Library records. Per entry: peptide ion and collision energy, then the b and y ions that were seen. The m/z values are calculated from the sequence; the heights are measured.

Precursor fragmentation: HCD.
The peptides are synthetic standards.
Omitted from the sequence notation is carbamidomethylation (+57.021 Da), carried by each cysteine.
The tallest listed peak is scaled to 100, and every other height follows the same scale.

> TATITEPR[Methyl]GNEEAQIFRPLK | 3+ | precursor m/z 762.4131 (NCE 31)
147.113:1 "y1" | 173.092:28 "b2" | 274.140:19 "b3" | 357.250:3 "y3" | 387.224:4 "b4"
451.285:2 "y7(2+)" | 486.803:3 "y8(2+)" | 513.351:2 "y4" | 660.419:13 "y5" | 692.839:1 "b13(2+)"
773.503:9 "y6" | 834.963:51 "y14(2+)" | 899.484:15 "y15(2+)" | 901.562:7 "y7" | 941.505:11 "b9"
950.008:100 "y16(2+)" | 964.995:1 "b17(2+)" | 972.599:5 "y8" | 1006.550:37 "y17(2+)" | 1057.074:65 "y18(2+)"
1070.063:1 "b19(2+)" | 1092.592:5 "y19(2+)" | 1101.641:2 "y9" | 1313.633:1 "b12"

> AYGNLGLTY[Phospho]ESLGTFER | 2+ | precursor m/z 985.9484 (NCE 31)
175.119:14 "y1" | 235.108:20 "b2" | 292.129:8 "b3" | 304.162:3 "y2" | 406.172:22 "b4"
451.230:10 "y3" | 519.256:21 "b5" | 552.278:9 "y4" | 609.299:44 "y5" | 641.771:3 "y10(2+)"
698.313:2 "y11(2+)" | 722.383:13 "y6" | 783.366:2 "y13(2+)" | 809.415:29 "y7" | 938.458:35 "y8"
1181.487:40 "y9" | 1282.535:85 "y10" | 1395.619:32 "y11" | 1452.641:100 "y12" | 1565.725:14 "y13"
1736.789:3 "y15"

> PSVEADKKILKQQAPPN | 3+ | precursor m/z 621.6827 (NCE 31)
133.061:5 "y1" | 185.092:16 "b2" | 230.114:45 "y2" | 284.160:6 "b3" | 327.166:100 "y3"
398.203:4 "y4" | 413.203:7 "b4" | 428.232:5 "b8(2+)" | 484.240:3 "b5" | 484.774:3 "b9(2+)"
541.316:3 "b10(2+)" | 568.843:1 "y10(2+)" | 599.267:10 "b6" | 605.364:2 "b11(2+)" | 632.890:7 "y11(2+)"
669.393:2 "b12(2+)" | 725.922:5 "y13(2+)" | 727.362:3 "b7" | 733.422:5 "b13(2+)" | 768.941:37 "b14(2+)"
782.416:6 "y7" | 790.444:5 "y14(2+)" | 817.467:12 "b15(2+)" | 839.978:5 "y15(2+)" | 855.457:3 "b8"
883.494:10 "y16(2+)" | 895.500:3 "y8" | 968.541:2 "b9" | 1008.584:3 "y9" | 1081.625:2 "b10"

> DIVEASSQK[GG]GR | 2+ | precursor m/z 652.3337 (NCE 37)
175.119:6 "y1" | 229.118:97 "b2" | 232.140:13 "y2" | 328.187:17 "b3" | 345.188:2 "y5(2+)"
474.278:14 "y3" | 602.337:10 "y4" | 689.369:31 "y5" | 776.401:74 "y6" | 847.438:90 "y7"
976.481:100 "y8" | 1075.549:41 "y9"

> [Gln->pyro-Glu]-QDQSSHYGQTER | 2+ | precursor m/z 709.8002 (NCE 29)
175.119:25 "y1" | 227.066:3 "b2" | 304.162:7 "y2" | 355.125:31 "b3" | 405.209:16 "y3"
442.157:8 "b4" | 445.709:47 "y7(2+)" | 489.225:21 "y8(2+)" | 529.189:2 "b5" | 532.741:21 "y9(2+)"
558.223:2 "b10(2+)" | 590.289:98 "y5" | 596.771:29 "y10(2+)" | 654.284:1 "y11(2+)" | 666.248:49 "b6"
753.353:100 "y6" | 829.311:30 "b7" | 886.333:5 "b8" | 890.411:36 "y7" | 977.444:18 "y8"
1014.391:10 "b9" | 1064.476:8 "y9" | 1115.439:2 "b10" | 1244.481:6 "b11"

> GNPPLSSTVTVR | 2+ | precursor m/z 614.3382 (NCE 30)
172.072:2 "b2" | 175.119:1 "y1" | 480.280:8 "y9(2+)" | 528.806:100 "y10(2+)" | 662.383:3 "y6"
749.415:7 "y7" | 862.499:4 "y8" | 959.552:14 "y9" | 1056.605:3 "y10"

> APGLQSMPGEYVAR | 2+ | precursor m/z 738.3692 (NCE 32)
169.097:11 "b2" | 175.119:9 "y1" | 226.119:26 "b3" | 246.156:4 "y2" | 339.203:15 "b4"
345.224:2 "y3" | 467.261:11 "b5" | 508.288:11 "y4" | 554.293:4 "b6" | 637.330:2 "y5"
685.334:5 "b7" | 694.352:9 "y6" | 702.851:27 "y13(2+)" | 791.405:100 "y7" | 922.445:21 "y8"
1009.477:56 "y9" | 1137.536:38 "y10" | 1250.620:4 "y11" | 1307.641:19 "y12"

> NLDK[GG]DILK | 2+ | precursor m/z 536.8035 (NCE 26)
147.113:28 "y1" | 228.134:27 "b2" | 260.197:12 "y2" | 373.281:7 "y3" | 479.782:38 "y7(2+)"
488.308:12 "y4" | 700.326:5 "b5" | 730.446:24 "y5" | 813.410:5 "b6" | 845.473:100 "y6"
926.494:10 "b7" | 958.557:8 "y7"

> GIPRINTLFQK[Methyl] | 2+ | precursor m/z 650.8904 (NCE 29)
161.128:3 "y1" | 289.187:3 "y2" | 436.255:2 "y3" | 565.838:7 "y9(2+)" | 651.394:100 "b6"
752.441:1 "b7" | 865.525:3 "b8" | 877.514:1 "y7" | 1012.594:6 "b9" | 1130.668:1 "y9"
1140.652:5 "b10"

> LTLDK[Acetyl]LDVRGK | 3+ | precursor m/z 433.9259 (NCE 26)
147.113:1 "y1" | 204.134:2 "y2" | 215.139:18 "b2" | 230.156:7 "y4(2+)" | 360.235:4 "y3"
429.264:22 "y7(2+)" | 459.304:13 "y4" | 486.777:36 "y8(2+)" | 543.319:100 "y9(2+)" | 574.331:18 "y5"
593.843:83 "y10(2+)" | 613.356:2 "b5" | 687.415:15 "y6" | 857.520:6 "y7" | 972.547:11 "y8"

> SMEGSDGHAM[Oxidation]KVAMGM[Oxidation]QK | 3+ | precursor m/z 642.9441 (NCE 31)
147.113:8 "y1" | 219.080:57 "b2" | 275.171:4 "y2" | 348.122:9 "b3" | 479.228:12 "y4"
563.774:3 "y10(2+)" | 610.269:18 "y5" | 632.304:10 "y11(2+)" | 660.815:27 "y12(2+)" | 681.306:25 "y6"
718.328:12 "y13(2+)" | 761.844:19 "y14(2+)" | 780.374:11 "y7" | 790.355:75 "y15(2+)" | 854.876:100 "y16(2+)"

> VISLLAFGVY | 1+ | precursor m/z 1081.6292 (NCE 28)
213.160:18 "b2" | 281.150:10 "y2" | 300.192:30 "b3" | 413.276:100 "b4" | 526.360:56 "b5"
556.277:41 "y5" | 597.397:74 "b6" | 744.465:40 "b7" | 801.487:75 "b8" | 900.555:26 "b9"